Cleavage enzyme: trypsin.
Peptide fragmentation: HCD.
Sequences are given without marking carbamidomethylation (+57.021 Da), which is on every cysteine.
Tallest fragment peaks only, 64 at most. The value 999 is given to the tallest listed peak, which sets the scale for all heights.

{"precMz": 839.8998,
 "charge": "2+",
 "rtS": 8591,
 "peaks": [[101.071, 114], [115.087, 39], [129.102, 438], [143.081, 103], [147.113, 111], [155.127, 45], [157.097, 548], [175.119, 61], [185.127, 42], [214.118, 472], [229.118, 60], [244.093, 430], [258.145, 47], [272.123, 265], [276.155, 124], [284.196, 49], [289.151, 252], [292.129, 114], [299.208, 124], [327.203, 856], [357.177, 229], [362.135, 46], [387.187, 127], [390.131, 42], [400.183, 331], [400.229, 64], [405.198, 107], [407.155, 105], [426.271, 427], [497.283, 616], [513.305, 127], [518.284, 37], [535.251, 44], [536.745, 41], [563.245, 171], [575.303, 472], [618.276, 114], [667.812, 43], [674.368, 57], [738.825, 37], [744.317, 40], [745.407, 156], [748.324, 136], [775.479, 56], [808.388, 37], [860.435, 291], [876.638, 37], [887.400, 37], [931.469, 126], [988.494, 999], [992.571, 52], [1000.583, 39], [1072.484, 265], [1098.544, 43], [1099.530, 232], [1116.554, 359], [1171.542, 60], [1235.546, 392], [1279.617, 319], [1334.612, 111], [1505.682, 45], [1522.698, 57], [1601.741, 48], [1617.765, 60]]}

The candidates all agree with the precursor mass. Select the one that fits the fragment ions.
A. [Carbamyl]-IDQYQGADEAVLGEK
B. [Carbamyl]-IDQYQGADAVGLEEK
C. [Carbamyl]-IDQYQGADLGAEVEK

B; [Carbamyl]-IDQYQGADAVGLEEK.

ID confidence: 99%
Peak assignments:
101.071 → immonium Q
129.102 → a1+
147.113 → y1+
157.097 → b1+
244.093 → int DQ
258.145 → y2-H2O+
272.123 → b2+
276.155 → y2+
292.129 → int QY
357.177 → int ADAV
387.187 → y3-H2O+
400.183 → b3+
405.198 → y3+
407.155 → int DQY
518.284 → y4+
535.251 → a4+
563.245 → b4+
575.303 → y5+
674.368 → y6+
745.407 → y7+
748.324 → b6+
860.435 → y8+
931.469 → y9+
988.494 → y10+
1098.544 → y11-H2O+
1099.530 → y11-NH3+
1116.554 → y11+
1279.617 → y12+
1505.682 → y14-NH3+
1522.698 → y14+